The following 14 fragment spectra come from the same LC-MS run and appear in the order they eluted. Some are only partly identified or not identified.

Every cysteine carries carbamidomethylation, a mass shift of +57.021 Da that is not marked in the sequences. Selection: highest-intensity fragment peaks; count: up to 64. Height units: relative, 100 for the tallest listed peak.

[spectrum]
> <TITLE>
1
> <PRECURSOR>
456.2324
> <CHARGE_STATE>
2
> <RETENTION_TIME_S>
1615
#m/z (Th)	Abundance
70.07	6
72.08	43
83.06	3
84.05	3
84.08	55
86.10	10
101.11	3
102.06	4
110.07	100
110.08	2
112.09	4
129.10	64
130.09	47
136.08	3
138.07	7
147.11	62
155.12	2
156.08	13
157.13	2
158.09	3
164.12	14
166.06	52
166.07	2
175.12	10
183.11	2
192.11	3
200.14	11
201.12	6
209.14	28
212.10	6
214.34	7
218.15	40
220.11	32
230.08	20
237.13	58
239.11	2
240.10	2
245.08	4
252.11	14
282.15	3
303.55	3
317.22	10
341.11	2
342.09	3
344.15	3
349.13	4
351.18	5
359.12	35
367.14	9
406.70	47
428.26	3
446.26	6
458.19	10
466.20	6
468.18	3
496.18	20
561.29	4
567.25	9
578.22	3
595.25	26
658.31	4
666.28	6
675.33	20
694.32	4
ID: VHNDEVAK
Confidence in the match: 99%
Alternatives: none
Matched intensity: 79%
Taxon: Staphylococcus aureus
Fragment assignments:
| m/z | ion |
|---|---|
| 72.08 | imm V |
| 84.05 | imm E-H2O |
| 84.08 | imm K-NH3 |
| 101.11 | imm K |
| 102.06 | imm E |
| 110.07 | imm H |
| 129.10 | y1-H2O+ |
| 130.09 | y1-NH3+ |
| 147.11 | y1+ |
| 200.14 | y2-H2O+ |
| 201.12 | y2-NH3+ |
| 209.14 | a2+ |
| 218.15 | y2+ |
| 230.08 | internal ND |
| 237.13 | b2+ |
| 245.08 | internal DE |
| 252.11 | internal HN |
| 317.22 | y3+ |
| 341.11 | internal NDE-H2O |
| 344.15 | internal DEV |
| 351.18 | b3+ |
| 359.12 | internal NDE |
| 367.14 | internal HND |
| 406.70 | y7++ |
| 428.26 | y4-H2O+ |
| 446.26 | y4+ |
| 458.19 | internal NDEV |
| 466.20 | b4+ |
| 496.18 | internal HNDE |
| 561.29 | y5+ |
| 567.25 | a5+ |
| 578.22 | b5-NH3+ |
| 595.25 | b5+ |
| 658.31 | y6-NH3+ |
| 675.33 | y6+ |
| 694.32 | b6+ |

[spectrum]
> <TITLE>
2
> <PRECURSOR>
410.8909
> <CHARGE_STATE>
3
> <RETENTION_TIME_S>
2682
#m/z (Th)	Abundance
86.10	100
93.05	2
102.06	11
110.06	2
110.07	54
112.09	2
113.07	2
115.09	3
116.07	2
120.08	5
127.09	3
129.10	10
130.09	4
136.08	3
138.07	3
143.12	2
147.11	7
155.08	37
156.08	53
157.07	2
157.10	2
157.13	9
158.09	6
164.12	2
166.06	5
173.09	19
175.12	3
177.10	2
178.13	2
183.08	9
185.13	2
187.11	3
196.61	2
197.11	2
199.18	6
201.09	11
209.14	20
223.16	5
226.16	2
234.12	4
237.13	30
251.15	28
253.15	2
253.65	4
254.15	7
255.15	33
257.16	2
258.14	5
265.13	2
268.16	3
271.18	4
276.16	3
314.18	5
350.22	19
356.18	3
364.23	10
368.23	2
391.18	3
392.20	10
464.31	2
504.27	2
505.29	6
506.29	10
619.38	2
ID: VKEDGVVIDEK
Confidence in the match: 99%
Alternatives: none
Matched intensity: 23%
Taxon: Staphylococcus aureus
Fragment assignments:
| m/z | ion |
|---|---|
| 86.10 | imm L/I |
| 102.06 | imm E |
| 129.10 | y1-H2O+ |
| 130.09 | y1-NH3+ |
| 147.11 | y1+ |
| 258.14 | y2-H2O+ |
| 276.16 | y2+ |
| 391.18 | y3+ |
| 504.27 | y4+ |

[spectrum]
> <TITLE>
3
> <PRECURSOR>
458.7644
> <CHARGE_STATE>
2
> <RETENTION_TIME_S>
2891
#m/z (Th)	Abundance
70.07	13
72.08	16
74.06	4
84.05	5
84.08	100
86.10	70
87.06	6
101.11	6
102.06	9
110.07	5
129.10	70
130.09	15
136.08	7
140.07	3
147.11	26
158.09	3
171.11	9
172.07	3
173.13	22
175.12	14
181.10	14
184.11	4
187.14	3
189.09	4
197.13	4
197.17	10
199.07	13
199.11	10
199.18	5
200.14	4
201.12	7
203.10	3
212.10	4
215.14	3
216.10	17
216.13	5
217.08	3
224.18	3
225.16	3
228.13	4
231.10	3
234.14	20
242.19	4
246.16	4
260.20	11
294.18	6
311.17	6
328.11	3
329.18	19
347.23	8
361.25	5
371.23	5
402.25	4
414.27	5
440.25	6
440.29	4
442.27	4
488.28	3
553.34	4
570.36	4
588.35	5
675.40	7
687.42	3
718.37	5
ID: QTVSVLNR
Confidence in the match: 70%
Alternatives: none
Fragment assignments:
| m/z | ion |
|---|---|
| 72.08 | imm V |
| 74.06 | imm T |
| 84.05 | imm Q-NH3 |
| 86.10 | imm L/I |
| 87.06 | imm N |
| 158.09 | y1-NH3+ |
| 175.12 | y1+ |
| 212.10 | b2-H2O+ |
| 311.17 | b3-H2O+ |
| 329.18 | b3+ |
| 402.25 | y3+ |
| 588.35 | y5+ |
| 687.42 | y6+ |

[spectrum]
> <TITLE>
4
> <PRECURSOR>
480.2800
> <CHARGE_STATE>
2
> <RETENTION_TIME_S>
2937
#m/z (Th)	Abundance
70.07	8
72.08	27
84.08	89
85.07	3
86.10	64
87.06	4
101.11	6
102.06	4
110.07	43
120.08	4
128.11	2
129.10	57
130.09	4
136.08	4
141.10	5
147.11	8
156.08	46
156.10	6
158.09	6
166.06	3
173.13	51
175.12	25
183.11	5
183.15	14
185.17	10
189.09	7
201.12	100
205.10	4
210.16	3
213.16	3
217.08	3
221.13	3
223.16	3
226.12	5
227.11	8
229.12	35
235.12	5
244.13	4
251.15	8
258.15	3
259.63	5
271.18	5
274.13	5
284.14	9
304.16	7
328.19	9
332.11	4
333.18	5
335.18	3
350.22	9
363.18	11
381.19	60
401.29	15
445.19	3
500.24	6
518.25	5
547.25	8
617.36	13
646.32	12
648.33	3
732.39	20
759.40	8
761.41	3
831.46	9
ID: KVDTDILR
Confidence in the match: 99%
Alternatives: none
Matched intensity: 31%
Fragment assignments:
| m/z | ion |
|---|---|
| 72.08 | imm V |
| 84.08 | imm K-NH3 |
| 86.10 | imm L/I |
| 101.11 | a1+ |
| 158.09 | y1-NH3+ |
| 175.12 | y1+ |
| 210.16 | b2-H2O+ |
| 271.18 | y2-NH3+ |
| 332.11 | internal DTD |
| 401.29 | y3+ |
| 445.19 | internal DTDI |
| 617.36 | y5+ |
| 732.39 | y6+ |
| 831.46 | y7+ |

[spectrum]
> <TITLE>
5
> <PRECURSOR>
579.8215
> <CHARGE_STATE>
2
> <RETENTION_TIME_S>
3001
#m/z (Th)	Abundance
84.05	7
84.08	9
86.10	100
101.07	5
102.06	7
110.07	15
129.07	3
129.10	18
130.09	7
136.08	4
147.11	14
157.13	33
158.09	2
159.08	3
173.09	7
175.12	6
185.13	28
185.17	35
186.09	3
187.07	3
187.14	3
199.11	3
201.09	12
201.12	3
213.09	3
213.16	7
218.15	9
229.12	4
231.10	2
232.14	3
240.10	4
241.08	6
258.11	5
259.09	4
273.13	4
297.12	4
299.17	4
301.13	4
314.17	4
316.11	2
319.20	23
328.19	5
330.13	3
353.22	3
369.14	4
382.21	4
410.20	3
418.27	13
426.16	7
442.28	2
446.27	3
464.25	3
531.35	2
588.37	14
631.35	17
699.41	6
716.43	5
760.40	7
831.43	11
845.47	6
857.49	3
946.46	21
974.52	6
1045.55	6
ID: IAEEQGLVTAK
Confidence in the match: 99%
Alternatives: none
Matched intensity: 73%
Taxon: Staphylococcus aureus
Fragment assignments:
| m/z | ion |
|---|---|
| 84.05 | imm E-H2O |
| 84.08 | imm K-NH3 |
| 86.10 | imm L/I |
| 101.07 | imm Q |
| 102.06 | imm E |
| 129.10 | y1-H2O+ |
| 130.09 | y1-NH3+ |
| 147.11 | y1+ |
| 157.13 | a2+ |
| 158.09 | internal QG-CO |
| 173.09 | internal TA |
| 185.13 | b2+ |
| 185.17 | internal LV-CO |
| 186.09 | internal QG |
| 201.09 | internal AE |
| 201.12 | y2-NH3+ |
| 213.16 | internal LV |
| 218.15 | y2+ |
| 231.10 | internal EE-CO |
| 240.10 | internal EQ-H2O |
| 241.08 | internal EE-H2O |
| 258.11 | internal EQ |
| 259.09 | internal EE |
| 299.17 | internal QGL |
| 314.17 | b3+ |
| 319.20 | y3+ |
| 330.13 | internal AEE |
| 418.27 | y4+ |
| 531.35 | y5+ |
| 588.37 | y6+ |
| 699.41 | y7-NH3+ |
| 716.43 | y7+ |
| 845.47 | y8+ |
| 974.52 | y9+ |
| 1045.55 | y10+ |

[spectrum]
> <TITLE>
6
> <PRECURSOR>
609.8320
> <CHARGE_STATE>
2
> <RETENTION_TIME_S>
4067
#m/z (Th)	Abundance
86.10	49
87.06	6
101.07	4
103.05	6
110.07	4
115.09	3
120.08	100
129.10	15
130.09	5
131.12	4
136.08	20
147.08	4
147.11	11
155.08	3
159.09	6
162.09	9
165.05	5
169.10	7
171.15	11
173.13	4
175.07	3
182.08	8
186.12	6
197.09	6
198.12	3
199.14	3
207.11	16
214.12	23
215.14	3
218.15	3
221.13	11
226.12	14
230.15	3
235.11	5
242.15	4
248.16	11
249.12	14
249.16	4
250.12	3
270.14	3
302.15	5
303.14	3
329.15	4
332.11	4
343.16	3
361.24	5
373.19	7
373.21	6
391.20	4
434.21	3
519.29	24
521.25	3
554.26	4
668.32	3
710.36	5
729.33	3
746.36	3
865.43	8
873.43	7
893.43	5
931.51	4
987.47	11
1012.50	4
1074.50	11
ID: SSISEDVQIIK
Confidence in the match: 65%
Alternatives: none
Fragment assignments:
| m/z | ion |
|---|---|
| 86.10 | imm L/I |
| 101.07 | imm Q |
| 129.10 | y1-H2O+ |
| 130.09 | y1-NH3+ |
| 147.08 | a2+ |
| 147.11 | y1+ |
| 175.07 | b2+ |
| 270.14 | b3-H2O+ |
| 931.51 | y8+ |

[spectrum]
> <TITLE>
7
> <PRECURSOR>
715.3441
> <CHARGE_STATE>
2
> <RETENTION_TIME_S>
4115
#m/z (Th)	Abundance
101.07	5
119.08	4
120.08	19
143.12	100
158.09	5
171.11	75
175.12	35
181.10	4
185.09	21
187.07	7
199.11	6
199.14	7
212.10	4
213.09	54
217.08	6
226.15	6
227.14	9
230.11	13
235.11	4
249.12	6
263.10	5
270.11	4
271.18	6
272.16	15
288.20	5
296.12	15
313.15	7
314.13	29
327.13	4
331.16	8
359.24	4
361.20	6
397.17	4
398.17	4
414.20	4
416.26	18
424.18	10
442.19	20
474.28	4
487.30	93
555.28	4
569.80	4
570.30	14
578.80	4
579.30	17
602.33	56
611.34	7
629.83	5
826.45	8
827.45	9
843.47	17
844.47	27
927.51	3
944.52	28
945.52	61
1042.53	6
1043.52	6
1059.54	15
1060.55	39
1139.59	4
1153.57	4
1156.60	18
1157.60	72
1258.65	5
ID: EFGEEQVHIWR
Confidence in the match: 90%
Alternatives: none
Matched intensity: 8%
Taxon: Staphylococcus aureus
Fragment assignments:
| m/z | ion |
|---|---|
| 101.07 | imm Q |
| 120.08 | imm F |
| 158.09 | y1-NH3+ |
| 175.12 | y1+ |
| 249.12 | a2+ |
| 361.20 | y2+ |
| 474.28 | y3+ |
| 611.34 | y4+ |
| 1153.57 | y9+ |

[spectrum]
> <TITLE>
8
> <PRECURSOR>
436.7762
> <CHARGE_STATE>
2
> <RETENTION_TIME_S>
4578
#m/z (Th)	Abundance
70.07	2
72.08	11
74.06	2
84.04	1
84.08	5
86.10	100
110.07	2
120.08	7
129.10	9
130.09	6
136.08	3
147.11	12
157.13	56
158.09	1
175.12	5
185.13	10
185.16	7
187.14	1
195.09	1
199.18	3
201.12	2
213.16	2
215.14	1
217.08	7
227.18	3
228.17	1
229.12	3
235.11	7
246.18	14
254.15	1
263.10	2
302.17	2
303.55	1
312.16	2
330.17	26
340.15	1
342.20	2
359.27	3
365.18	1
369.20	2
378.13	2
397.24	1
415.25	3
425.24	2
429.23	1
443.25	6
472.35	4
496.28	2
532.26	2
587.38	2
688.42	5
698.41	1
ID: ALTDLIVK
Confidence in the match: 99%
Alternatives: none
Matched intensity: 85%
Taxon: Staphylococcus aureus
Fragment assignments:
| m/z | ion |
|---|---|
| 72.08 | imm V |
| 74.06 | imm T |
| 84.08 | imm K-NH3 |
| 86.10 | imm L/I |
| 129.10 | y1-H2O+ |
| 130.09 | y1-NH3+ |
| 147.11 | y1+ |
| 157.13 | a2+ |
| 185.13 | b2+ |
| 185.16 | internal IV-CO |
| 187.14 | internal LT-CO |
| 199.18 | internal LI-CO |
| 201.12 | internal DL-CO |
| 213.16 | internal IV |
| 215.14 | internal LT |
| 217.08 | internal TD |
| 227.18 | internal LI |
| 228.17 | y2-H2O+ |
| 229.12 | internal DL |
| 246.18 | y2+ |
| 312.16 | internal LTD-H2O |
| 330.17 | internal LTD |
| 342.20 | internal DLI |
| 359.27 | y3+ |
| 443.25 | internal LTDL |
| 472.35 | y4+ |
| 496.28 | b5-H2O+ |
| 587.38 | y5+ |
| 688.42 | y6+ |

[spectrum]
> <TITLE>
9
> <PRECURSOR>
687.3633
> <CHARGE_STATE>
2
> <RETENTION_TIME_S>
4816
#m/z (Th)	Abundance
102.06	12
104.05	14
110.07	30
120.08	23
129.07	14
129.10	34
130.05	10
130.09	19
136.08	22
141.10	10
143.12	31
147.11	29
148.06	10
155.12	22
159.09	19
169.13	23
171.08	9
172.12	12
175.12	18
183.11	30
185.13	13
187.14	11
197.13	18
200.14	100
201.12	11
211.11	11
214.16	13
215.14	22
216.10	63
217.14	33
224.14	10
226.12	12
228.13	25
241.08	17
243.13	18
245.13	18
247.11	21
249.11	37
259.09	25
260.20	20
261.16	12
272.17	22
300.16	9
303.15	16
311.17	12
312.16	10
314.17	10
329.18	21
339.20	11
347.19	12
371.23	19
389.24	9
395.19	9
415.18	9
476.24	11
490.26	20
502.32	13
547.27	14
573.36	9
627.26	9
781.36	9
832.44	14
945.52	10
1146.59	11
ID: NLTEDDLAIELK
Confidence in the match: 99%
Alternatives: none
Matched intensity: 32%
Fragment assignments:
| m/z | ion |
|---|---|
| 102.06 | imm E |
| 129.10 | y1-H2O+ |
| 130.09 | y1-NH3+ |
| 147.11 | y1+ |
| 200.14 | a2+ |
| 211.11 | b2-NH3+ |
| 228.13 | b2+ |
| 260.20 | y2+ |
| 300.16 | internal DLA |
| 311.17 | b3-H2O+ |
| 312.16 | b3-NH3+ |
| 314.17 | internal AIE |
| 329.18 | b3+ |
| 371.23 | y3-H2O+ |
| 389.24 | y3+ |
| 415.18 | internal DDLA |
| 502.32 | y4+ |
| 573.36 | y5+ |
| 1146.59 | y10+ |
Apparently also in the isolation window: TNLTLTAIAEAEK (2+), giving b2+ 216.10, y3+ 347.19, y4+ 476.24, y5+ 547.27, y8+ 832.44, y9+ 945.52

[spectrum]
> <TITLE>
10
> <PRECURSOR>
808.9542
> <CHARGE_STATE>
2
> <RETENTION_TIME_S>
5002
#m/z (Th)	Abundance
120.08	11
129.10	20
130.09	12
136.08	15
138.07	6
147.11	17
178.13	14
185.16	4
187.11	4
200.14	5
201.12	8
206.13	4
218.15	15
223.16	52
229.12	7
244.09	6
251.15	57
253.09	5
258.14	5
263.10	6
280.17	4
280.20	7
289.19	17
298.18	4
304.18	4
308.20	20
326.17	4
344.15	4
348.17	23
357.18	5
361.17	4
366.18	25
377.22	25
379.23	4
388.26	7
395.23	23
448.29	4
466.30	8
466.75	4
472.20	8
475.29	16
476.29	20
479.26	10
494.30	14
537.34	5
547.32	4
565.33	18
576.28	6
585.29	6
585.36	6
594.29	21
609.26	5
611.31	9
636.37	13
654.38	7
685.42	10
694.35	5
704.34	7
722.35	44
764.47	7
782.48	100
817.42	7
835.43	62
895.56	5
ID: HLDLDQIPPISVAAK
Confidence in the match: 99%
Alternatives: none
Matched intensity: 78%
Fragment assignments:
| m/z | ion |
|---|---|
| 129.10 | y1-H2O+ |
| 130.09 | y1-NH3+ |
| 147.11 | y1+ |
| 187.11 | internal SV |
| 200.14 | y2-H2O+ |
| 201.12 | y2-NH3+ |
| 218.15 | y2+ |
| 223.16 | a2+ |
| 229.12 | internal LD |
| 244.09 | internal DQ |
| 251.15 | b2+ |
| 258.14 | internal SVA |
| 280.17 | internal PIS-H2O |
| 289.19 | y3+ |
| 298.18 | internal PIS |
| 308.20 | internal IPP |
| 344.15 | internal DLD |
| 348.17 | b3-H2O+ |
| 357.18 | internal LDQ |
| 366.18 | b3+ |
| 388.26 | y4+ |
| 395.23 | internal PPIS |
| 466.75 | b8++ |
| 472.20 | internal DLDQ |
| 475.29 | y5+ |
| 479.26 | b4+ |
| 494.30 | internal PPISV |
| 565.33 | internal PPISVA |
| 576.28 | b5-H2O+ |
| 594.29 | b5+ |
| 685.42 | y7+ |
| 694.35 | a6+ |
| 704.34 | b6-H2O+ |
| 722.35 | b6+ |
| 764.47 | y8-H2O+ |
| 782.48 | y8+ |
| 817.42 | b7-H2O+ |
| 835.43 | b7+ |
| 895.56 | y9+ |

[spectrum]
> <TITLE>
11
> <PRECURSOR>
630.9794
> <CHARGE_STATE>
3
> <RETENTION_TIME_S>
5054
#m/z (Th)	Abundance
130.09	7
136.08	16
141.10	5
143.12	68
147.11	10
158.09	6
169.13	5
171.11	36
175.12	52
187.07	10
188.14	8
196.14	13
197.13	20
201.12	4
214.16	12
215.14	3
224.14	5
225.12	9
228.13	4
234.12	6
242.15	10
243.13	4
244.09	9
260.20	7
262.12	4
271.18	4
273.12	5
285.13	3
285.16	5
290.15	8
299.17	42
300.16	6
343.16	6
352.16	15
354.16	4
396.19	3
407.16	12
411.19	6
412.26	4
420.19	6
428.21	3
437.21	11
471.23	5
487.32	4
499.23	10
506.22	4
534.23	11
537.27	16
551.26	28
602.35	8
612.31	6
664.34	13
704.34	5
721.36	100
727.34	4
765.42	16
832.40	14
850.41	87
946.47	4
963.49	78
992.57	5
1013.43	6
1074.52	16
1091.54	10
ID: VDHFIDGNDLYDQVLK
Confidence in the match: 90%
Alternatives: none
Matched intensity: 12%
Fragment assignments:
| m/z | ion |
|---|---|
| 130.09 | y1-NH3+ |
| 136.08 | imm Y |
| 147.11 | y1+ |
| 260.20 | y2+ |
| 352.16 | b3+ |
| 471.23 | a4+ |
| 487.32 | y4+ |
| 499.23 | b4+ |
| 602.35 | y5+ |
| 612.31 | b5+ |
| 727.34 | b6+ |
| 765.42 | y6+ |
| 1013.43 | b9+ |

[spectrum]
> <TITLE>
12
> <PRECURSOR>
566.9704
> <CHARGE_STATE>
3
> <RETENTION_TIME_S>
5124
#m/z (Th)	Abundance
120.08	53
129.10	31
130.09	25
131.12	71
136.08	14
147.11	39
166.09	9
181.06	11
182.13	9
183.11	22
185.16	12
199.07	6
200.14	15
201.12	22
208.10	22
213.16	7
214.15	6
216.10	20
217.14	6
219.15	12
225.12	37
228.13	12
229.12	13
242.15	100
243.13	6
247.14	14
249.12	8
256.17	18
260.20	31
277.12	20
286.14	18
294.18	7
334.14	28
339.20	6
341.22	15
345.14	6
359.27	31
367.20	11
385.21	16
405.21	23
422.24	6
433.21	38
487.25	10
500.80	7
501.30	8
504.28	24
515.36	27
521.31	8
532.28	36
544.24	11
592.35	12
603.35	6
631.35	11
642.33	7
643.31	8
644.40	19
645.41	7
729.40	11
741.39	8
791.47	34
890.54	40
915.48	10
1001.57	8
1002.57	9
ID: SQEVIQVWHAVGAFK
Confidence in the match: 99%
Alternatives: none
Matched intensity: 26%
Fragment assignments:
| m/z | ion |
|---|---|
| 120.08 | imm F |
| 129.10 | y1-H2O+ |
| 130.09 | y1-NH3+ |
| 147.11 | y1+ |
| 183.11 | y3++ |
| 199.07 | b2-NH3+ |
| 216.10 | b2+ |
| 228.13 | internal AVG |
| 294.18 | y2+ |
| 345.14 | b3+ |
| 405.21 | y4-NH3+ |
| 422.24 | y4+ |
| 504.28 | y5-NH3+ |
| 521.31 | y5+ |
| 592.35 | y6+ |
| 729.40 | y7+ |
| 915.48 | y8+ |
Apparently also in the isolation window: IQVFEGVVIK (2+), giving b2+ 242.15, y2+ 260.20, b3+ 341.22, y3+ 359.27, y5+ 515.36, y6+ 644.40, y7+ 791.47, y8+ 890.54

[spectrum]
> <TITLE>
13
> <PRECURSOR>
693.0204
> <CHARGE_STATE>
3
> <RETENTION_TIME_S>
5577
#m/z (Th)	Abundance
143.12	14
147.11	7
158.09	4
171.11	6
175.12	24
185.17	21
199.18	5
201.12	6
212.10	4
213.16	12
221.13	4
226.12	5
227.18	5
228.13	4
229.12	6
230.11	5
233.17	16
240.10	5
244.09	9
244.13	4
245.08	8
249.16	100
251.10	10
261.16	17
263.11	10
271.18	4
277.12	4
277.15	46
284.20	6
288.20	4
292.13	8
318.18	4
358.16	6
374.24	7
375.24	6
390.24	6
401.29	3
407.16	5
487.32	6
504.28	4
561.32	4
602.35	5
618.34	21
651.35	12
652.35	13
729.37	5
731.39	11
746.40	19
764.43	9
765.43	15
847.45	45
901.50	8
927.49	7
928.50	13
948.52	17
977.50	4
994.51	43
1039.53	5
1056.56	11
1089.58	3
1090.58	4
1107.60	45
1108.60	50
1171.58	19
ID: GLIYQQTDEQGIEDLLNK
Confidence in the match: 90%
Alternatives: none
Matched intensity: 11%
Taxon: Staphylococcus aureus
Fragment assignments:
| m/z | ion |
|---|---|
| 143.12 | a2+ |
| 147.11 | y1+ |
| 171.11 | b2+ |
| 244.13 | y2-NH3+ |
| 261.16 | y2+ |
| 284.20 | b3+ |
| 374.24 | y3+ |
| 487.32 | y4+ |
| 602.35 | y5+ |
| 731.39 | y6+ |
| 901.50 | y8+ |
Apparently also in the isolation window: YILFTQGCLLR (2+), giving y1+ 175.12, b2+ 277.15, y2+ 288.20, b3+ 390.24, y3+ 401.29, y4+ 561.32, y5+ 618.34, y6+ 746.40, y7+ 847.45, y8+ 994.51, y9+ 1107.60

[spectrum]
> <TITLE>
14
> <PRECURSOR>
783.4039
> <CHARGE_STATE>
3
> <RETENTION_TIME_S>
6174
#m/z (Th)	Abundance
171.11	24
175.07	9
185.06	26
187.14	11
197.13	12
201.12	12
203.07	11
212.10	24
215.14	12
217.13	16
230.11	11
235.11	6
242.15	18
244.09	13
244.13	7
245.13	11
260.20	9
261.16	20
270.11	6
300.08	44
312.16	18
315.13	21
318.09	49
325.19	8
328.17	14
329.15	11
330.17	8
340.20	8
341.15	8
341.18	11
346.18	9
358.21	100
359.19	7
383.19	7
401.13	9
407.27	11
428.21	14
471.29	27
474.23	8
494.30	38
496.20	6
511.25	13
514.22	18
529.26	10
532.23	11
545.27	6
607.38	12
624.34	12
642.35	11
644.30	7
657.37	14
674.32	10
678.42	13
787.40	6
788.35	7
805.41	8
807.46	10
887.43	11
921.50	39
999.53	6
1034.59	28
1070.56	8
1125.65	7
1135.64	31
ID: VAAADTIYPFTQAENVWLPNK
Confidence in the match: 99%
Alternatives: none
Matched intensity: 43%
Fragment assignments:
| m/z | ion |
|---|---|
| 171.11 | b2+ |
| 242.15 | b3+ |
| 244.13 | y2-NH3+ |
| 261.16 | y2+ |
| 312.16 | internal DTI-H2O |
| 315.13 | internal AEN |
| 325.19 | internal LPN |
| 328.17 | internal PFT-H2O |
| 329.15 | internal QAE |
| 330.17 | internal DTI |
| 340.20 | y3-H2O+ |
| 341.18 | y3-NH3+ |
| 346.18 | internal PFT |
| 358.21 | y3+ |
| 428.21 | b5+ |
| 471.29 | y4+ |
| 474.23 | internal PFTQ |
| 511.25 | b6-H2O+ |
| 529.26 | b6+ |
| 545.27 | internal PFTQA |
| 624.34 | b7-H2O+ |
| 642.35 | b7+ |
| 657.37 | y5+ |
| 674.32 | internal PFTQAE |
| 787.40 | b8-H2O+ |
| 805.41 | b8+ |
| 999.53 | y8+ |
| 1070.56 | y9+ |

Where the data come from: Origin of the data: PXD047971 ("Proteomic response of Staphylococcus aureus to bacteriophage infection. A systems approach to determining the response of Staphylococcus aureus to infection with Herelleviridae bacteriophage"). organism=Staphylococcus aureus. Sample conditions: strain: SA191REV (sequence type 239); material: cells; medium: LB. Digest: trypsin. MS instrument: Q Exactive HF.